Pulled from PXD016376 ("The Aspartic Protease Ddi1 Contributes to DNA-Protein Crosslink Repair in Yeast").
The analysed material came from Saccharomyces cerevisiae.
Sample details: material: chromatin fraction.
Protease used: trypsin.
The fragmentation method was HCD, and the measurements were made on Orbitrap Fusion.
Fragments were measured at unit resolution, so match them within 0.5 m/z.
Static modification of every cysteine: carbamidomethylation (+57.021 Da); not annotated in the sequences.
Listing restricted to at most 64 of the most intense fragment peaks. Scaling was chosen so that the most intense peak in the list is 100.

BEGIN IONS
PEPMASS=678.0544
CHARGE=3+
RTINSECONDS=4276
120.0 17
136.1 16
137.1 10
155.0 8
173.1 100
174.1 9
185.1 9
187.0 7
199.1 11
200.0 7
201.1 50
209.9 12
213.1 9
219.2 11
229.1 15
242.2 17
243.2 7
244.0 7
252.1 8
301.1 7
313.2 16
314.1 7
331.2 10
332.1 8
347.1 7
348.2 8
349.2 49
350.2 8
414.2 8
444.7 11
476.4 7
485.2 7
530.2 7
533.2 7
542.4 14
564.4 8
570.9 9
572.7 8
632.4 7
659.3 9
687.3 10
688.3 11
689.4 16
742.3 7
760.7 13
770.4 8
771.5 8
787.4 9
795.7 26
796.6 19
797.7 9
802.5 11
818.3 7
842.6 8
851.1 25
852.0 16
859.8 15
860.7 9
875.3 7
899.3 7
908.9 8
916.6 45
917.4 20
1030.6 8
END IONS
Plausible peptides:
- TVLQAFVENLDIFGK[Label:13C(6)15N(2)]PPK[Label:13C(6)15N(2)] (almost certain, 99%)
Mods: a heavy SILAC label on K15 and a heavy SILAC label on K18; Formula: C83[13C]12H150N18[15N]4O26; Precursor mass error: +1.9 ppm; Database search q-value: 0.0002; Taxon: Saccharomyces cerevisiae; Precursor neutral mass: 2031.141 Da; Stretches of unproven order: T1-V2, Q4-A5, V7-E8, L10-D11
Fragment ions: y1 = 155.0 | y2 = 252.1 | y3 = 349.2 | y4 = 485.2 | y5 = 542.4 | y6 = 689.4 | y7 = 802.5 | y9 = 1030.6 | y10²⁺ = 572.7 | y12²⁺ = 687.3 | y13²⁺ = 760.7 | y15²⁺ = 859.8 | y16²⁺ = 916.6 | b2 = 201.1 | b15²⁺ = 842.6 | y3-H2O = 331.2 | y15-H2O²⁺ = 851.1 | b7-NH3 = 742.3 | a2 = 173.1 | a4 = 414.2 | a6 = 632.4 | Imm-F = 120.0 | y3+i = 350.2